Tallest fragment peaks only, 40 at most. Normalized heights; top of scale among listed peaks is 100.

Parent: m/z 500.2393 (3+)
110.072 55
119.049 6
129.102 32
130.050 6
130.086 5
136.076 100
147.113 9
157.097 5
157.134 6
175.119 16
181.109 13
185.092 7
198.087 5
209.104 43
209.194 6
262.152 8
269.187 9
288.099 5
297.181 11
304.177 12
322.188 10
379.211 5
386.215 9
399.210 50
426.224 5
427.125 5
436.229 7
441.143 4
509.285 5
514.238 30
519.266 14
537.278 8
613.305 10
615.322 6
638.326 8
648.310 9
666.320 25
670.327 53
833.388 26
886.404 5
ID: HAIGGTEYGVDHSR
Confidence in the match: 99%
Other contenders: none
Modified residues: none
Monoisotopic mass: 1497.6961 Da
Intensity explained: 84%
Backbone bonds with an ion: 12 of 13
Precursor neutral mass: 1497.696 Da
Order not fixed by the main ion series: H1-A2
Fragment ions:
136.076: Y immonium
110.072: H immonium
670.327: y6+
399.210: y3+
209.104: b2+
129.102: internal GV-CO
514.238: y4+
833.388: y7+
666.320: b7+
175.119: y1+
519.266: b6-H2O+
181.109: a2+
304.177: b3-H2O+
322.188: b3+
613.305: y5+
648.310: b7-H2O+
262.152: y2+
537.278: b6+
638.326: a7+
436.229: b5+
157.097: internal GV
509.285: a6+
886.404: b9+
379.211: b4+

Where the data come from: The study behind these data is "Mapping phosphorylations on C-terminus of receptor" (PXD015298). Species of origin: Spodoptera frugiperda. The sample: extract: in-gel tryptic digest. Digestion enzyme: trypsin. Which instrument? Q Exactive HF. Peaks come from MaxQuant's processed lists, in which most multiply charged fragments are given as 1+.